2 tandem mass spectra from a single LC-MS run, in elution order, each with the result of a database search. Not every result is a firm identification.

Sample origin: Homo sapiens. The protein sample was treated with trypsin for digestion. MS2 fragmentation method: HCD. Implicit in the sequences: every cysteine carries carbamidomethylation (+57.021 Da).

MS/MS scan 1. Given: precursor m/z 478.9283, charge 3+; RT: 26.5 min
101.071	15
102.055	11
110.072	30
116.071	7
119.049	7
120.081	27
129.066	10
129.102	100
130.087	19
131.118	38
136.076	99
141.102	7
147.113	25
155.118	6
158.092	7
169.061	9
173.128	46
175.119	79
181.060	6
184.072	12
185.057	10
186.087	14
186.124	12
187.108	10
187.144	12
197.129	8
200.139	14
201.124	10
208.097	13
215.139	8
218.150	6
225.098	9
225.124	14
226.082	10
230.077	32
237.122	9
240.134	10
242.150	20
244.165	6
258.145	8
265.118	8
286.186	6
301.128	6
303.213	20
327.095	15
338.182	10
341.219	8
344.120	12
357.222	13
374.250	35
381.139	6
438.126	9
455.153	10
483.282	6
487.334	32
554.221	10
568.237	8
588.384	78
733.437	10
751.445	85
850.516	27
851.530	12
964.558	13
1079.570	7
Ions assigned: 101.07 = imm(Q) | 136.08 = imm(Y) | 158.09 = y1-NH3 | 175.12 = y1 | 187.14 = int(TI-CO) | 197.13 = int(TI-H2O) | 200.14 = int(AK) | 215.14 = int(TI) | 225.12 = b2-NH3 | 230.08 = int(NN[+0.9840]) | 237.12 = int(YT-CO) | 242.15 = b2 | 265.12 = int(YT) | 286.19 = y2-NH3 | 303.21 = y2 | 338.18 = b3-H2O | 344.12 = int(NN[+0.9840]N) | 357.22 = y3-NH3 | 374.25 = y3 | 487.33 = y4 | 568.24 = b5-NH3 | 588.38 = y5 | 733.44 = y6-H2O | 751.45 = y6 | 850.52 = y7 | 964.56 = y8
Candidate: LQNN[+0.9840]NVYTIAKR
Probability correct: 55%
Next best: LQN[+0.9840]NNVYTIAKR - 30%; LQNNN[+0.9840]VYTIAKR - 10%

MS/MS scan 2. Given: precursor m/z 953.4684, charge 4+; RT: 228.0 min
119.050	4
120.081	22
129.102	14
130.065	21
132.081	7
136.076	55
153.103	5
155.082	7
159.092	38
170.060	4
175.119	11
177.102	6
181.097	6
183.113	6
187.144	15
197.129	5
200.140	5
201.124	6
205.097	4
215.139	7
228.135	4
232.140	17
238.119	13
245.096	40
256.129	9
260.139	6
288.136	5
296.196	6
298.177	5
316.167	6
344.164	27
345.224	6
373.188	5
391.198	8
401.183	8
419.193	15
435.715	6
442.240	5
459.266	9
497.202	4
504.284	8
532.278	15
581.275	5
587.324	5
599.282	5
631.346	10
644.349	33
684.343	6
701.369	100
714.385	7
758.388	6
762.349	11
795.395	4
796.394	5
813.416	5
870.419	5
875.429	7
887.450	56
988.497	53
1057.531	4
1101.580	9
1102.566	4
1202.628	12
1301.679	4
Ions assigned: 120.08 = imm(F) | 136.08 = imm(Y) | 155.08 = int(PG) | 159.09 = imm(W) | 175.12 = y1 | 177.10 = int(GF-CO) | 183.11 = int(VT-H2O) | 187.14 = int(TI-CO) | 197.13 = int(VP) | 200.14 = int(NI-CO) | 201.12 = int(VT) | 205.10 = int(GF) | 215.14 = int(TI) | 228.14 = int(NI) | 232.14 = y2 | 238.12 = int(PGT-H2O) | 245.10 = int(PM[+15.9949]) | 256.13 = int(PGT) | 260.14 = int(TW-CO) | 288.14 = int(TW) | 344.16 = int(PM[+15.9949]V) | 345.22 = y3 | 401.18 = int(M[+15.9949]VPG) | 419.19 = int(PGTY) | 435.72 = y8-NH3^2+ | 442.24 = y4-NH3 | 459.27 = y4 | 497.20 = int(YGFE) | 532.28 = int(PGTYI) | 587.32 = y5 | 599.28 = int(PM[+15.9949]VPGT) | 631.35 = int(PGTYIV) | 644.35 = y6 | 684.34 = y7-NH3 | 701.37 = y7 | 795.40 = b8-H2O | 796.39 = b8-NH3 | 813.42 = b8 | 870.42 = y8-NH3 | 887.45 = y8 | 988.50 = y9 | 1101.58 = y10 | 1202.63 = y11
Candidate: QKDLGDGVYGFEYYPM[+15.9949]VPGTYIVTITWGGQNIGR
Probability correct: 90%
Molecular formula: C175H256N42O52S
Precursor mass error: +1.2 ppm